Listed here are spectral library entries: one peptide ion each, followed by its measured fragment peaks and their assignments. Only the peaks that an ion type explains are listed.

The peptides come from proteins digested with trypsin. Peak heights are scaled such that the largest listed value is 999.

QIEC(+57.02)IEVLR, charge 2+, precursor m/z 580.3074
	(214.159,999) [a2]
	(918.485,802) [y7]
	(789.453,678) [y6]
	(516.305,623) [y4]
	(629.396,555) [y5]
	(225.122,510) [b2-NH3]
	(129.116,432) [imm(R)]
	(387.267,432) [y3]
	(403.159,387) [int(IEC(+57.02))]
	(271.177,370) [y2-NH3]
	(1031.529,370) [y8]
	(900.435,332) [y7-H2O]
Chance of being right: 99%

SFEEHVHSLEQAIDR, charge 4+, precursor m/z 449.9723
	(207.117,999) [a2]
	(175.123,619) [y1]
	(403.226,508) [y3]
	(273.122,383) [y2-NH3]
	(474.272,353) [y4]
	(630.249,208) [b5]
	(729.309,202) [b6]
	(585.295,196) [y5-NH3]
	(290.141,195) [y2]
	(378.145,194) [int(EEH-H2O)]
	(866.401,157) [b7]
	(356.179,154) [b9³⁺]
	(235.109,148) [b2]
	(225.098,141) [int(HS)]
	(396.156,133) [int(EEH)]
	(237.134,118) [int(HV)]
	(267.111,117) [int(EH)]
	(953.423,117) [b8]
	(366.179,102) [y6²⁺]
	(249.095,101) [int(EH-H2O)]
	(935.401,90) [b8-H2O]
	(477.197,78) [b8²⁺]
	(364.150,78) [b3]
	(612.249,78) [b5-H2O]
Chance of being right: 99%

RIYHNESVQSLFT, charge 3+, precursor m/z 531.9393
	(120.083,999) [imm(F)]
	(570.305,803) [b4]
	(441.725,570) [b7-H2O²⁺]
	(267.137,471) [y2]
	(433.251,471) [b3]
	(450.713,425) [b7²⁺]
	(684.354,399) [b5]
	(872.436,375) [a7]
	(491.250,374) [b8-H2O²⁺]
	(971.504,374) [a8]
	(249.127,347) [y2-H2O]
	(564.272,293) [b9²⁺]
	(1196.566,293) [b10-H2O]
	(882.391,281) [b7-H2O]
	(598.811,280) [b10-H2O²⁺]
	(813.397,280) [b6]
	(999.519,259) [b8]
	(331.126,233) [int(NES)]
	(405.269,200) [a3]
	(500.259,199) [b8²⁺]
	(285.666,188) [b4²⁺]
	(216.102,187) [int(QS)]
	(301.131,187) [int(YH)]
	(900.438,187) [b7]
	(796.362,93) [b6-NH3]
Chance of being right: 99%

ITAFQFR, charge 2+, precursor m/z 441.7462
	(668.340,999) [y5]
	(769.414,555) [y6]
	(197.134,457) [b2-H2O]
	(597.300,370) [y4]
	(450.247,309) [y3]
	(158.096,308) [y1-NH3]
	(187.146,308) [a2]
	(415.227,308) [b4-H2O]
	(751.364,247) [y6-H2O]
	(305.168,202) [y2-NH3]
	(322.174,185) [y2]
	(433.220,124) [precursor-NH3²⁺]
	(432.221,123) [y3-H2O]
	(708.347,123) [b6]
Chance of being right: 99%

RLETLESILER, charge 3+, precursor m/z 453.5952
	(417.248,999) [y3]
	(500.285,769) [b4]
	(617.360,652) [y5]
	(175.124,611) [y1]
	(399.243,611) [b3]
	(728.395,611) [y6-H2O]
	(746.415,590) [y6]
	(613.368,577) [b5]
	(287.142,532) [y2-NH3]
	(742.400,468) [b6]
	(585.381,461) [a5]
	(482.261,387) [b4-H2O]
	(714.410,387) [a6]
	(371.248,377) [a3]
	(400.231,312) [y3-NH3]
	(530.325,274) [y4]
	(253.175,265) [b2-NH3]
	(811.425,265) [b7-H2O]
	(286.145,237) [y2-H2O]
	(304.157,226) [y2]
	(242.205,199) [a2]
Chance of being right: 99%